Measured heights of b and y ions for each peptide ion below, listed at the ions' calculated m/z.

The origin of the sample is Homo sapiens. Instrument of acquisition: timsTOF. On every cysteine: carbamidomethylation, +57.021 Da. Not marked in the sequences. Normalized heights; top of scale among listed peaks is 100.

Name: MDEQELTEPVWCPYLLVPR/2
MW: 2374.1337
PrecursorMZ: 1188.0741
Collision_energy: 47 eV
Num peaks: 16
272.1717 74 y2
371.2401 82 y3
376.1173 33 b3
484.3242 45 y4
504.1759 79 b4
633.2184 59 b5
746.3026 28 b6
847.3502 56 b7
857.5244 100 y7
976.3928 43 b8
1017.5550 36 y8
1172.5140 33 b10
1203.6343 56 y9
1399.7555 53 y11
1528.7981 40 y12
1629.8457 36 y13

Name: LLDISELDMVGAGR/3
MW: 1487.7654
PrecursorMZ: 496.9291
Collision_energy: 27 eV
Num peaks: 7
360.1990 81 y4
542.3184 95 b5
671.3610 100 b6
705.3348 100 y7
784.4451 85 b7
818.4189 74 y8
947.4615 92 y9

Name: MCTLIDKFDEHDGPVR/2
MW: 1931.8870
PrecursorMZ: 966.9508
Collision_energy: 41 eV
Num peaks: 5
393.1261 100 b3
428.2616 83 y4
619.2942 51 b5
734.3212 77 b6
924.4170 54 y8

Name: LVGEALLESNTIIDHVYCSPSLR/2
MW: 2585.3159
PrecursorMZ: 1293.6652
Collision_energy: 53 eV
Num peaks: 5
696.4291 78 b7
825.4716 88 b8
882.4138 52 y7
981.4822 100 y8
1240.6783 58 b12

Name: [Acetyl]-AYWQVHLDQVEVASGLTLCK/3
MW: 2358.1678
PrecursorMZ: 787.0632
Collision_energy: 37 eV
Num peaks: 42
277.1183 24 b2
307.1435 54 y2
389.7100 20 y7^2+
420.2275 9 y3
425.2286 23 y8^2+
463.1976 13 b3
474.7628 14 y9^2+
521.2752 43 y4
528.2509 19 b8^2+
539.2841 17 y10^2+
588.8183 15 y11^2+
591.2562 25 b4
592.2802 80 b9^2+
634.3593 13 y5
641.8144 28 b10^2+
690.3246 21 b5
691.3807 82 y6
706.3357 48 b11^2+
755.8699 8 b12^2+
778.4128 100 y7
791.3884 16 b13^2+
827.3835 17 b6
834.9045 14 b14^2+
835.4326 32 y15^2+
849.4499 75 y8
884.9667 20 y16^2+
919.9572 26 b16^2+
940.4676 8 b7
948.5183 69 y9
948.9960 15 y17^2+
970.4811 16 b17^2+
1042.0356 20 y18^2+
1055.4945 17 b8
1077.5609 30 y10
1123.5674 13 y19^2+
1176.6293 17 y11
1183.5531 47 b9
1282.6215 13 b10
1304.6879 11 y12
1411.6641 16 b11
1510.7325 6 b12
1581.7697 21 b13

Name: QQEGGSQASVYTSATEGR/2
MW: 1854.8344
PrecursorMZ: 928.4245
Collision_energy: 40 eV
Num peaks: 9
386.1670 100 b3
620.2998 59 y6
715.3005 39 b7
721.3475 37 y7
786.3376 55 b8
884.4108 70 y8
972.4381 24 b10
1070.5112 60 y10
1269.6069 23 y12

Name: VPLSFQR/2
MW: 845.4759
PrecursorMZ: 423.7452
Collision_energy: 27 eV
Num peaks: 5
197.1284 77 b2
450.2459 71 y3
537.2780 100 y4
650.3621 66 y5
747.4148 95 y6

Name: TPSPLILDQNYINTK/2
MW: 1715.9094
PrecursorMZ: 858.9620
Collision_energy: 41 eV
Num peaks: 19
199.1077 100 b2
286.1397 39 b3
362.2034 58 y3
383.1925 41 b4
475.2875 56 y4
496.2766 39 b5
609.3607 51 b6
722.4447 33 b7
752.3937 27 y6
837.4716 30 b8
880.4523 42 y7
995.4792 15 y8
1079.5731 27 b10
1108.5634 28 y9
1221.6473 36 y10
1242.6365 41 b11
1334.7314 41 y11
1355.7206 17 b12
1518.8163 21 y13